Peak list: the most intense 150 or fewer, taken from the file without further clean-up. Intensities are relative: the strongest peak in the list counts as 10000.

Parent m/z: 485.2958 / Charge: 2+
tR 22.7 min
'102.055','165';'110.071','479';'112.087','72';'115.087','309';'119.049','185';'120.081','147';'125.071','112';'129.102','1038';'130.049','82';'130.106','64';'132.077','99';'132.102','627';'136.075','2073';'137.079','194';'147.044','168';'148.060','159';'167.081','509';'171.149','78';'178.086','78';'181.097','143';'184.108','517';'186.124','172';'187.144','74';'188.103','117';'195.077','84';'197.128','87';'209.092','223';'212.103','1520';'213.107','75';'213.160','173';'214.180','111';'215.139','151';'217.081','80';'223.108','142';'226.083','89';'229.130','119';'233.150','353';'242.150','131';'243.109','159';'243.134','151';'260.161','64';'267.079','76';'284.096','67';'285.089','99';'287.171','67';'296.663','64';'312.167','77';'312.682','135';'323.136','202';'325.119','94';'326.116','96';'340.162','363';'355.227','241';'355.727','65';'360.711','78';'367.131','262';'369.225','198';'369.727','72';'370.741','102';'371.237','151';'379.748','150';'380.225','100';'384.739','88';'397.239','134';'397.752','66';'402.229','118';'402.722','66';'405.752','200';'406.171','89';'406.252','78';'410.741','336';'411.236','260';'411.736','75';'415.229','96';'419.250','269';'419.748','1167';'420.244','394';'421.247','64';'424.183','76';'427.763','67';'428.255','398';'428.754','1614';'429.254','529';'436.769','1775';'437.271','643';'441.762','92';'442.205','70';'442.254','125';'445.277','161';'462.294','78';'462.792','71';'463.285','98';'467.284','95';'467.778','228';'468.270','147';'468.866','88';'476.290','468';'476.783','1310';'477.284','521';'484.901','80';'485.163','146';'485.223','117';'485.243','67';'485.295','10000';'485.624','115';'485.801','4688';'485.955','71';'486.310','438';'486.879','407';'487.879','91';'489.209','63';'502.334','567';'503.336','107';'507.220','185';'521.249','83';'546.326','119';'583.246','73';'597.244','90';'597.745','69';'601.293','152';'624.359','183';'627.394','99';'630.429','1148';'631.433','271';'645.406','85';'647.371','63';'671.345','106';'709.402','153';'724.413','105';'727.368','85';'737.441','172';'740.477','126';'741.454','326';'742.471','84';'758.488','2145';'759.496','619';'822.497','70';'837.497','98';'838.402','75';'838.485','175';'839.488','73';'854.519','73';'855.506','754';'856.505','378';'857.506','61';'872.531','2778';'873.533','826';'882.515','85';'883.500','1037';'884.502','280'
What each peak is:
immonium R-NH3: 112.087
y1: 132.102
a2: 184.108
b2-NH3: 195.077
b2: 212.103
b2 isotope: 213.107
y2-H2O: 215.139
y2: 233.150
int. NQ: 243.109
a3: 312.167
b5++: 312.682
b3-NH3: 323.136
b3: 340.162
b6-NH3++: 360.711
b6++: 369.225
b6++ isotope: 369.727
y6-H2O++: 370.741
y6-NH3++: 371.237
y6++: 379.748
b7-H2O++: 410.741
b7-NH3++: 411.236
b7-NH3++ isotope: 411.736
b7++: 419.748
y7-H2O++: 427.763
y7-NH3++: 428.255
y7++: 436.769
y7++ isotope: 437.271
prec-H2O++: 476.290
prec-NH3++: 476.783
prec-NH3++ isotope: 477.284
prec++: 485.295
prec++ isotope: 485.801
y4: 502.334
y4 isotope: 503.336
b5: 624.359
y5: 630.429
y5 isotope: 631.433
b6: 737.441
y6-H2O: 740.477
y6-NH3: 741.454
y6: 758.488
y6 isotope: 759.496
b7: 838.485
b7 isotope: 839.488
y7-H2O: 854.519
y7-NH3: 855.506
y7-NH3 isotope: 856.505
y7-NH3 2nd isotope: 857.506
y7: 872.531
y7 isotope: 873.533
Interpretation: PNQKRLTL
Match confidence: very strong, 99%
Molecular formula: C42H76N14O12
Calculated monoisotopic mass: 968.5767 Da
Precursor error: +0.3 ppm
Matched intensity: 66%
Cleavages seen: 7 of 7
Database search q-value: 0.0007
Species: Homo sapiens
Measured neutral mass: 968.577 Da
Order not fixed by the main ion series: none

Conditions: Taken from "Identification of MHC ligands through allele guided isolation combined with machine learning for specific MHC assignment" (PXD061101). Sample from Homo sapiens. The sample: strain: LP-1; material: cell line MHC class I immunopeptides; extract: 50% acetonitrile C18 elution. Prep note: protease digestion skipped. For these measurements the instrument was Q Exactive and fragmentation was done by HCD.